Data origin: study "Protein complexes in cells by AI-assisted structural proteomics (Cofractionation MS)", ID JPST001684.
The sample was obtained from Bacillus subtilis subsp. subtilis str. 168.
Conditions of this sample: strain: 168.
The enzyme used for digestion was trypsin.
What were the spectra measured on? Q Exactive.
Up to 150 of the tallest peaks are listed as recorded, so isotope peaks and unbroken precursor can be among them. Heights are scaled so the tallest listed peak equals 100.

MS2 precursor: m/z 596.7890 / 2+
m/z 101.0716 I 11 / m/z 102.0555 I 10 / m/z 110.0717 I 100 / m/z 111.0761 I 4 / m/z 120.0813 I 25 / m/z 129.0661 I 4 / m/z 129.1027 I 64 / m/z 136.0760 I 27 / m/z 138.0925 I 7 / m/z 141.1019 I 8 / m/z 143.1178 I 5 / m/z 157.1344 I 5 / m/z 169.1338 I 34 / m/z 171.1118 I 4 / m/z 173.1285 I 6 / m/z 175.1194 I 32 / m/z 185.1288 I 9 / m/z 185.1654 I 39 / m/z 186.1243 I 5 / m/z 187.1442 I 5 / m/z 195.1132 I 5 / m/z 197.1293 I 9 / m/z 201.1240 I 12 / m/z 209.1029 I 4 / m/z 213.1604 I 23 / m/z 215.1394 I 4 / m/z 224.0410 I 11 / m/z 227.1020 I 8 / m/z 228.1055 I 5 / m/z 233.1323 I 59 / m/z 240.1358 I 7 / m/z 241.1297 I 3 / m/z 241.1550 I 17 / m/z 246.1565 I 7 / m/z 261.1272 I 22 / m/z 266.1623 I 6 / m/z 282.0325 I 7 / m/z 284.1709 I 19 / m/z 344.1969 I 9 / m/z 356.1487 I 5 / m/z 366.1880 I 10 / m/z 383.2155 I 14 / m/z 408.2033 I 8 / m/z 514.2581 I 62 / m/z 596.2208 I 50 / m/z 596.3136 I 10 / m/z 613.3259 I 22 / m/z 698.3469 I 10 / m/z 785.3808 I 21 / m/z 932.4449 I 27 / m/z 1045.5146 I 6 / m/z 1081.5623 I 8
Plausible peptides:
1. M[Oxidation]LFSGEEVHK: near certain
PTMs: oxidation on M1
Chemical formula: C52H81N13O17S
Calculated monoisotopic mass: 1191.5594 Da
Explained intensity: 51%
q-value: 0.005
Protein match: Uncharacterized ABC transporter ATP-binding protein YkpA (ykpA, O31716)
Residues the ladder does not order: G5-V8, H9-K10
Assigned peaks: 102.0555 E immonium; 110.0717 H immonium; 111.0761 H immonium iso1; 120.0813 F immonium; 129.1027 y1-18; 197.1293 b2-64; 233.1323 a2; 261.1272 b2; 266.1623 y2-18; 284.1709 y2; 344.1969 b3-64; 514.2581 y9-18^2+; 698.3469 y6; 785.3808 y7; 932.4449 y8; 1045.5146 y9